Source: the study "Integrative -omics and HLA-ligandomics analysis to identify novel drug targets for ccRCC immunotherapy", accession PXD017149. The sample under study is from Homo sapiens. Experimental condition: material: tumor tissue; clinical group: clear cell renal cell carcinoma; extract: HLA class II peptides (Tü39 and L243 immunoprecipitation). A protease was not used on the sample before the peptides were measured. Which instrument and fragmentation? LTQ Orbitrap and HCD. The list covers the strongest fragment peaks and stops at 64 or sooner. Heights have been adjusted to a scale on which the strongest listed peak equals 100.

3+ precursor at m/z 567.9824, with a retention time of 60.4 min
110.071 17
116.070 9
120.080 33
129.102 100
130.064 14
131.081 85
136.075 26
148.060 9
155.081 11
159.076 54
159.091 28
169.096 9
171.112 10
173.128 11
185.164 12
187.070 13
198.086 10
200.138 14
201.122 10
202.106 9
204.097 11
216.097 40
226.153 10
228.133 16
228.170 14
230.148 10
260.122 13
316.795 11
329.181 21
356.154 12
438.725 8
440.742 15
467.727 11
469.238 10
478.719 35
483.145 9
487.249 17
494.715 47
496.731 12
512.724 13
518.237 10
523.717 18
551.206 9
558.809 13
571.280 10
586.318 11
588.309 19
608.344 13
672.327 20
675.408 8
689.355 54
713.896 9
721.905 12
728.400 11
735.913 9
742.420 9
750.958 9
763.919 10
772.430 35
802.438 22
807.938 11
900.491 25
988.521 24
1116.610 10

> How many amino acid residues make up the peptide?
It contains 15 residues.

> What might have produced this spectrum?
  SATNIVKWITKQQNA	99%

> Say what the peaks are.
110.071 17 ?
116.070 9 ?
120.080 33 ?
129.102 100 ?
130.064 14 ?
131.081 85 a_2
136.075 26 ?
148.060 9 ?
155.081 11 ?
159.076 54 b_2
159.091 28 imm(W)
169.096 9 ?
171.112 10 ?
173.128 11 ?
185.164 12 ?
187.070 13 y_2-NH3
198.086 10 internal TN-H2O
200.138 14 internal NI-CO
201.122 10 ?
202.106 9 ?
204.097 11 y_2
216.097 40 internal TN
226.153 10 ?
228.133 16 internal NI
228.170 14 internal VK
230.148 10 internal TK
260.122 13 b_3
316.795 11 ?
329.181 21 internal TNI
356.154 12 b_4-H2O
438.725 8 ?
440.742 15 ?
467.727 11 ?
469.238 10 b_5-H2O
478.719 35 ?
483.145 9 ?
487.249 17 b_5
494.715 47 ?
496.731 12 ?
512.724 13 ?
518.237 10 ?
523.717 18 ?
551.206 9 ?
558.809 13 y_9(2+)
571.280 10 y_5-NH3
586.318 11 b_6
588.309 19 y_5
608.344 13 y_10(2+)
672.327 20 y_6-NH3
675.408 8 ?
689.355 54 y_6
713.896 9 ?
721.905 12 y_12(2+)
728.400 11 ?
735.913 9 ?
742.420 9 ?
750.958 9 ?
763.919 10 y_13-NH3(2+)
772.430 35 y_13(2+)
802.438 22 y_7
807.938 11 ?
900.491 25 b_8
988.521 24 y_8
1116.610 10 y_9